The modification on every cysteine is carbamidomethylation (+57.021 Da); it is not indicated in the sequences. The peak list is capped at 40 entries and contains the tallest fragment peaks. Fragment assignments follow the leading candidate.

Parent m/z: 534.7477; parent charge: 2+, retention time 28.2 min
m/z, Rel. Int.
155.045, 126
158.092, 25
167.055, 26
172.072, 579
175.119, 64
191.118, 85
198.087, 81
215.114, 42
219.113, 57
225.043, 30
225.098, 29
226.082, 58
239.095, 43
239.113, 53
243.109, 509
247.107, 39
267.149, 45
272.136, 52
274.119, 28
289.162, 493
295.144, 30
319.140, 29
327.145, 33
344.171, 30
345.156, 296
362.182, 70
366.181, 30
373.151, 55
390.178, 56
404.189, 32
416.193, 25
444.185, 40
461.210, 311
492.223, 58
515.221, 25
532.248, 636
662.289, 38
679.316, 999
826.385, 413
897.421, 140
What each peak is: b2-NH3 at 155.045; y1-NH3 at 158.092; b2 at 172.072; y1 at 175.119; int AF-CO at 191.118; a3 at 215.114; int AF at 219.113; b3-H2O at 225.098; b3-NH3 at 226.082; b3 at 243.109; int FF-CO at 267.149; y2-NH3 at 272.136; y2 at 289.162; int FF at 295.144; a4 at 362.182; int AFF at 366.181; b4-NH3 at 373.151; b4 at 390.178; y3 at 404.189; y4-NH3 at 444.185; y4 at 461.210; y5-NH3 at 515.221; y5 at 532.248; y6-NH3 at 662.289; y6 at 679.316; y7 at 826.385; y8 at 897.421
Assignment: GNAFFAGDNR (confidence 99%)
Modified residues: none | Formula: C46H65N15O15 | Theoretical neutral mass: 1067.4785 Da | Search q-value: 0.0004 | Stretches of unproven order: G1-N2

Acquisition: Proteome-wide survey of lysine lactylation in the necrotrophic plant pathogen Botrytis cinerea. Mycelial proteins from a pooled set of cultures were digested, lactylated peptides were enriched with a pan anti-lactyllysine antibody and identified by LC-MS/MS; there is no comparison between conditions. Recorded for this sample: organism: Botrytis cinerea; strain: B05.10; material: mycelium; genotype: wild type; medium: YEPD; extract: anti-lactyllysine enriched tryptic peptides. Digestion enzyme: trypsin. The peptide ions were fragmented by HCD; the mass spectrometer was Q Exactive HF.